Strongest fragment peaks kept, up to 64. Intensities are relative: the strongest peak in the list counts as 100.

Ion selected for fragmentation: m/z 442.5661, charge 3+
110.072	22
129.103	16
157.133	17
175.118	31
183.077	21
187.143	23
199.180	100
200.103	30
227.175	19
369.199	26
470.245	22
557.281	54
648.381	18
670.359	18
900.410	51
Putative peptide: LLAQDDLSTGHR - 99%
Modified residues: none
Chemical formula: C55H92N18O20
Error: +2.2 ppm
Explained intensity: 80%
Bonds covered: 7 of 11
Measured neutral mass: 1324.676 Da
Residues whose order the peaks leave open: A3-Q4, G10-H11
Ions assigned: {"a2": 199.180, "y5": 557.281, "y8": 900.410, "y1": 175.118, "internal AQ": 200.103, "y3": 369.199, "y4": 470.245, "immonium H": 110.072, "b2": 227.175, "y6": 670.359}

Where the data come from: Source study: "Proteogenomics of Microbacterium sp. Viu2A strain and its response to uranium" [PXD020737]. The specimen is from Microbacterium sp. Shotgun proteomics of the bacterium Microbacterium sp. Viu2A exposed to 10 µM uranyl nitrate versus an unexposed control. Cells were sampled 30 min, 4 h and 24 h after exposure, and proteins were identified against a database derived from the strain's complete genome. Sample details: strain: Viu2A. The peptides result from digestion with trypsin. Source instrument: Q Exactive HF.